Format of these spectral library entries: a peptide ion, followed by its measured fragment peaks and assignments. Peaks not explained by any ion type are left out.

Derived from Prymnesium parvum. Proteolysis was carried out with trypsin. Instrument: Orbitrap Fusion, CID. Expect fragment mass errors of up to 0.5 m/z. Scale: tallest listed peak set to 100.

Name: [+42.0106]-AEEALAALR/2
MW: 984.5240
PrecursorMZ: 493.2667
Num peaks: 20
157.12 4 y1-H2O
175.07 28 y1
243.06 7 b2
270.20 7 y2-H2O
288.22 72 y2
341.27 5 y3-H2O
359.24 84 y3
372.11 11 b3
430.38 100 y4
436.76 12 y8²⁺
443.23 77 b4
484.17 39 p-H2O²⁺
543.43 79 y5
556.28 63 b5
614.38 36 y6
627.21 81 b6
698.35 40 b7
743.42 14 y7
811.54 52 b8
855.54 4 y8-NH3
Probability correct: 99%

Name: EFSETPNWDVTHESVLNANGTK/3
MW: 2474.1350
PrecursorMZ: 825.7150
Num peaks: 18
249.14 2 a2
277.19 2 b2
475.13 5 b4-H2O
490.23 2 y5
576.28 27 b5-H2O or y11-H2O²⁺
594.23 4 b5
604.33 6 y6
635.93 3 y12²⁺
685.33 3 y13²⁺
717.45 9 y7
718.33 3 y7 isotope
742.86 8 y14²⁺
941.49 100 y17²⁺
973.35 4 b8-H2O
991.98 35 y18²⁺
1056.44 5 y19²⁺
1091.07 2 y20-H2O²⁺
1100.16 35 y20²⁺
Probability correct: 99%